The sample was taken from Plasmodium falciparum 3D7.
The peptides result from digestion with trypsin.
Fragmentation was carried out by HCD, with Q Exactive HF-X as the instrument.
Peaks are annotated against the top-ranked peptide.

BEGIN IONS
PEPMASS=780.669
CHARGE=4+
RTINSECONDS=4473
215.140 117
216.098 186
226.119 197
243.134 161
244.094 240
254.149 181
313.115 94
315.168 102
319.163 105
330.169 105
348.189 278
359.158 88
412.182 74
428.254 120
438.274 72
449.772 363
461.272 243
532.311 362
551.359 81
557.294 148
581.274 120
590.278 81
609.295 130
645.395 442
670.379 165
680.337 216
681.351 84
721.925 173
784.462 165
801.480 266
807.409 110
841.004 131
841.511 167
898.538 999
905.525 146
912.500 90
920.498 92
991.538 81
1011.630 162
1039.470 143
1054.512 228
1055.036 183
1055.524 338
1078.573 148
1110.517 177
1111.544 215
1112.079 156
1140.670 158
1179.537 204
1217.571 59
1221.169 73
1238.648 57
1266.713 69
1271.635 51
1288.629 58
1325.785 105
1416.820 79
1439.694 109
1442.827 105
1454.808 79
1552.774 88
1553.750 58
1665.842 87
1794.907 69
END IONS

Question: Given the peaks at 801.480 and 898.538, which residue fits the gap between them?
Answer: The difference is 97.058, which corresponds to proline (P), residue mass 97.053.

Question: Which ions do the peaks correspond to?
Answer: 348.19 is y3 +SNK; 461.27 is y4 +L; 532.31 is y5 +A; 645.40 is y6 +L; 801.48 is y8 +GV; 898.54 is y9 +P; 449.77 is y9++; 1011.63 is y10 +L; 1140.67 is y11 +E; 1325.79 is y13 +GK; 1454.81 is y14 +E; 784.46 is y15++ +L; 841.00 is y16++ +L; 905.53 is y17++ +E; 244.09 is b2 +NE; 581.27 is b5 +ISH; 680.34 is b6 +V; 1039.47 is b11; 1110.52 is b12 +A; 1439.69 is b15 +SLE; 1552.77 is b16 +L; 1665.84 is b17 +L; 1794.91 is b18 +E; 1055.04 is b21++ +GKE; 1179.54 is b13-H2O; 590.28 is b13-H2O++; 216.10 is a2; 215.14 is internal-EI-CO; 243.13 is internal-EI; 254.15 is internal-PGV; 315.17 is internal-EGK; 330.17 is internal-EIS; 428.25 is internal-LEGK; 438.27 is internal-PGVLA; 551.36 is internal-PGVLAL; 841.51 is y16++ M+1

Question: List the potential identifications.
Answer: NEISHVSTGGGASLELLEGKELPGVLALSNK
How sure: almost certain

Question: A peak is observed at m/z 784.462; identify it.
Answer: Assignment for m/z 784.462: y15++, i.e. the last 15 residues (LEGKELPGVLALSNK), charge 2+.

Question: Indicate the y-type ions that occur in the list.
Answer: y3, y4, y5, y6, y8, y9, y10, y11, y13, y14, y15, y16 and y17.